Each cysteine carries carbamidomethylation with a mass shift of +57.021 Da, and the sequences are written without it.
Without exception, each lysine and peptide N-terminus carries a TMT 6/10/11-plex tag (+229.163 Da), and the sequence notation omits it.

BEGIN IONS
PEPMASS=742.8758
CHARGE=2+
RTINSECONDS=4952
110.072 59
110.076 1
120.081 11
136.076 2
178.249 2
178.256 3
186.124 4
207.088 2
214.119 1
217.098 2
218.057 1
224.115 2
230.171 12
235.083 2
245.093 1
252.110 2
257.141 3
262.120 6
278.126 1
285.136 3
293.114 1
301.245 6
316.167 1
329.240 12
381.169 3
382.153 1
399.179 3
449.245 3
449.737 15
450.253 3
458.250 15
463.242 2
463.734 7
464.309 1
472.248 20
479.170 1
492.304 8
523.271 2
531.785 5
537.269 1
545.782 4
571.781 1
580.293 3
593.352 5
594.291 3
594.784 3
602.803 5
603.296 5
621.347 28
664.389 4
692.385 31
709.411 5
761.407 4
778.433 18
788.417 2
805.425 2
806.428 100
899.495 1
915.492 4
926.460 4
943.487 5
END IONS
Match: VYEANHFNVY 0.99
Theoretical neutral mass: 1483.7299 Da; Intensity explained: 82%; Bonds covered: 8 of 9; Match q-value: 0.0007; Protein match: GCN5-related N-acetyltransferase (Dhaf_3210, B8G1H7); Residues: 130-139; Taxon: Desulfitobacterium hafniense; Observed mass: 1483.737 Da; Termini: one end was not made by the enzyme; Order taken from the database: V9-Y10
Fragment matches: 329.24: b(1), 492.30: b(2), 621.35: b(3), 692.39: b(4), 806.43: b(5), 943.49: b(6), 472.25: b(6)^2+, 545.78: b(7)^2+, 602.80: b(8)^2+, 788.42: b(5)-H2O, 926.46: b(6)-NH3, 463.24: b(6)-H2O^2+, 463.73: b(6)-NH3^2+, 537.27: b(7)-NH3^2+, 594.29: b(8)-NH3^2+, 301.25: a(1), 464.31: a(2), 593.35: a(3), 664.39: a(4), 778.43: a(5), 915.49: a(6), 186.12: internal NV-CO, 214.12: internal NV, 224.12: internal NH-CO, 252.11: internal NH, 257.14: internal HF-CO, 262.12: internal FN, 285.14: internal HF, 293.11: internal YE, 399.18: internal NHF, 110.07: Imm-H, 120.08: Imm-F, 136.08: Imm-Y, 230.17: tag ion

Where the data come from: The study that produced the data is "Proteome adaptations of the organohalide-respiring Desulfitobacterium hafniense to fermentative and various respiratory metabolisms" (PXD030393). Taxonomy: Desulfitobacterium hafniense DCB-2. The sample: strain: DCB-2; material: cells; extract: OFF-Gel peptide fraction; fraction: 05. Proteins were subjected to digestion with trypsin. Mass spectrometer Orbitrap Fusion Lumos, fragmentation HCD.